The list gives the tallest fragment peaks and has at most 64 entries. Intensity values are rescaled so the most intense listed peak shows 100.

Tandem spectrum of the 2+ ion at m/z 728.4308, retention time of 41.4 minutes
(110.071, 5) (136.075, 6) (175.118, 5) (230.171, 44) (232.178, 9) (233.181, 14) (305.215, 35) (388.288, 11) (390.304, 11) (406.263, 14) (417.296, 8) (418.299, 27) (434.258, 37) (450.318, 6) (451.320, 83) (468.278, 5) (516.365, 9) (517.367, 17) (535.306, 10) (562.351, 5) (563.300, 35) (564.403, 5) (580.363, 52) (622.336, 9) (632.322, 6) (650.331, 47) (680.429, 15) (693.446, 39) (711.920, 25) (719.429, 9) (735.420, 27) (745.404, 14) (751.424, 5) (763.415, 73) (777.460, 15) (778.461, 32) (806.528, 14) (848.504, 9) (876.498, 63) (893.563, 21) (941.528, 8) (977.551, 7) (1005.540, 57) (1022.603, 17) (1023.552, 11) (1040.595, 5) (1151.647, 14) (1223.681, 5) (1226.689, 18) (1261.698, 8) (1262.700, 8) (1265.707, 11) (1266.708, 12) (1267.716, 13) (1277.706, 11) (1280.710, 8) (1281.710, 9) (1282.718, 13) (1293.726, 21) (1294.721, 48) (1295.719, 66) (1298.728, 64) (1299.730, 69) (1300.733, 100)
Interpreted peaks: y1 = 451.32 | y2 = 580.36 | y3 = 693.45 | y4 = 806.53 | y5 = 893.56 | y6 = 1022.60 | b1 = 434.26 | b2 = 563.30 | b3 = 650.33 | b4 = 763.42 | b5 = 876.50 | b6 = 1005.54 | y2-H2O = 562.35 | b3-H2O = 632.32 | b4-H2O = 745.40 | a1 = 406.26 | a2 = 535.31 | a3 = 622.34 | a4 = 735.42 | a5 = 848.50 | a6 = 977.55 | precursor-H2O 2+ = 719.43 | cleaved tag = 305.22
ID: (+304.21)-EESLLEK(+304.21)
ID confidence: medium, 75%
Could also be: (+304.21)-EESIIEK(+304.21) [very low, 20%]
Precursor neutral mass: 1454.847 Da

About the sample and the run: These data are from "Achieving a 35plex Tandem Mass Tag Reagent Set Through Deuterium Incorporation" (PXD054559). Sample from Homo sapiens. Sample details: material: cells. The digesting enzyme was trypsin. Fragmentation method: HCD.